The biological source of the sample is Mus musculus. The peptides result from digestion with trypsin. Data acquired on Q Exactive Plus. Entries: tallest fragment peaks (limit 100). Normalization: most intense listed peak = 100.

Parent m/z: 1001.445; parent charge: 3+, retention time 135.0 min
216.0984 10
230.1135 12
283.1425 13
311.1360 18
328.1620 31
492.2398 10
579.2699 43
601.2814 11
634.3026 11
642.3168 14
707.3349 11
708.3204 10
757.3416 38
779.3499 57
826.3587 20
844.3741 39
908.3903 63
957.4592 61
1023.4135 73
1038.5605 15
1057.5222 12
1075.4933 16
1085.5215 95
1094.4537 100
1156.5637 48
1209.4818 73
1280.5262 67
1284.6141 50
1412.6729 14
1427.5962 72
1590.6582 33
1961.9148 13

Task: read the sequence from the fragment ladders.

The 3+ precursor at m/z 1001.445 corresponds to a neutral mass of 3001.313 Da.

From the C-terminus, the y series, with water plus one proton (19.018) as its origin:
y? 492.2398: +473.2220 = an unassigned stretch
y? 579.2699: +87.0301 = S
y? 708.3204: +129.0505 = E
y? 779.3499: +71.0295 = A
y? 908.3903: +129.0404 = E
y? 1023.4135: +115.0232 = a mass that would fit D
y? 1094.4537: +71.0402 = A
y? 1209.4818: +115.0281 = D
y? 1280.5262: +71.0444 = A
y? 1427.5962: +147.0700 = F
y? 1590.6582: +163.0620 = Y
The gap from the last y ion to the whole peptide (MH+) is 1411.66, which corresponds to an unassigned stretch

In the b series, reading runs from the N-terminus and begins at a proton (1.007):
b? 642.3168: +641.3095 = an unassigned stretch
b? 757.3416: +115.0248 = D
b? 844.3741: +87.0325 = S
b? 957.4592: +113.0851 = L/I
b? 1085.5215: +128.0623 = Q
b? 1156.5637: +71.0422 = A
b? 1284.6141: +128.0504 = Q
b? 1412.6729: +128.0588 = Q

These singly charged ions give only part of the sequence: (641.3095 Da)DSLQAQQYFADA(115.0232 Da)EAES(473.2220 Da). Any L could be I.

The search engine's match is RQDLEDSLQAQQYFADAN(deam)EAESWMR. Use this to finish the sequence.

641.3095: RQDLE, 641.313 by calculation
115.0232: N(deam), 115.027 by calculation
473.2220: WMR, 473.221 by calculation
Peptide mass: 3001.315 Da (calculated).

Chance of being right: 0.99
Ions assigned:
283.1425,internal-YF-CO
311.1360,internal-YF
328.1620,internal-QAQ
492.2398,y3
579.2699,y4
634.3026,b11-NH3++
642.3168,b5
708.3204,y5
757.3416,b6
779.3499,y6
826.3587,b7-H2O
844.3741,b7
908.3903,y7
957.4592,b8
1023.4135,y8
1057.5222,a9
1085.5215,b9
1094.4537,y9
1156.5637,b10
1209.4818,y10
1280.5262,y11
1284.6141,b11
1412.6729,b12
1427.5962,y12
1590.6582,y13
1961.9148,b17-H2O